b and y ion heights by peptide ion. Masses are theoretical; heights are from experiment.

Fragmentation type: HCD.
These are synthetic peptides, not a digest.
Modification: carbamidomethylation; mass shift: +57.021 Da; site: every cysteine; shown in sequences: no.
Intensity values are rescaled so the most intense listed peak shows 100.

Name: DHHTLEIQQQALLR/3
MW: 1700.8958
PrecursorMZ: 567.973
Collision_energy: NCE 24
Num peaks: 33
175.119 12 y1
253.093 5 b2
288.203 20 y2
300.695 5 y5^2+
302.646 3 b5^2+
364.724 14 y6^2+
367.167 30 b6^2+
390.152 5 b3
401.287 28 y3
423.709 42 b7^2+
428.754 20 y7^2+
472.324 67 y4
485.296 13 y8^2+
487.738 78 b8^2+
491.200 7 b4
549.817 2 y9^2+
551.767 38 b9^2+
600.383 77 y5
604.284 13 b5
606.359 1 y10^2+
615.797 31 b10^2+
651.315 22 b11^2+
707.857 8 b12^2+
725.412 5 y12^2+
728.441 100 y6
733.326 74 b6
764.399 5 b13^2+
846.410 46 b7
856.500 29 y7
969.584 5 y8
974.469 21 b8
1098.627 1 y9
1102.528 6 b9

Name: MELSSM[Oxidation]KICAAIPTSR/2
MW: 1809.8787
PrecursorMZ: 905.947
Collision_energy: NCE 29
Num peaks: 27
175.119 6 y1
261.090 23 b2
363.199 4 y3
374.174 10 b3
460.251 100 y4
548.238 5 b5
573.336 14 y5
632.331 3 y11^2+
644.373 13 y6
675.847 6 y12^2+
695.274 4 b6
715.410 14 y7
719.363 16 y13^2+
775.905 20 y14^2+
823.369 4 b7
840.426 5 y15^2+
875.440 47 y8
936.453 12 b8
988.524 38 y9
1116.619 18 y10
1167.521 5 b10
1238.558 5 b11
1263.655 3 y11
1350.687 4 y12
1351.642 20 b12
1437.719 6 y13
1550.803 3 y14

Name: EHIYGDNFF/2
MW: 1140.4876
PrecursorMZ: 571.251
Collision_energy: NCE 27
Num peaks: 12
166.086 63 y1
267.109 12 b2
313.155 16 y2
358.156 2 b6^2+
380.193 25 b3
415.177 5 b7^2+
488.712 5 b8^2+
543.256 12 b4
600.278 4 b5
715.305 17 b6
829.348 100 b7
976.416 46 b8

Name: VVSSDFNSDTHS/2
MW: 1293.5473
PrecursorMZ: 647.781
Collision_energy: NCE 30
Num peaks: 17
199.144 56 b2
243.109 10 y2
286.176 10 b3
344.156 14 y3
404.167 1 y7^2+
459.183 5 y4
488.235 3 b5
505.197 1 y9^2+
546.215 11 y5
548.713 3 y10^2+
598.247 3 y11^2+
660.258 17 y6
807.327 20 y7
922.354 16 y8
1009.386 21 y9
1096.418 100 y10
1195.486 5 y11

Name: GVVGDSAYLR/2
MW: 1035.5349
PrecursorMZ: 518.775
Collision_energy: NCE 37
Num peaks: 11
157.097 35 b2
175.119 20 y1
256.166 3 b3
288.203 5 y2
451.266 8 y3
522.303 10 y4
609.336 54 y5
724.362 23 y6
781.384 100 y7
862.430 2 b9
880.452 37 y8

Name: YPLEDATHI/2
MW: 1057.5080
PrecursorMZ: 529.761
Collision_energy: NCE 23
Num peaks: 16
132.102 2 y1
261.123 17 b2
269.161 6 y2
374.207 7 b3
399.703 6 y7^2+
441.246 5 y4
448.230 100 y8^2+
464.214 27 b8^2+
503.250 4 b4
556.273 10 y5
618.277 4 b5
685.315 18 y6
790.362 4 b7
798.399 35 y7
895.452 15 y8
927.421 3 b8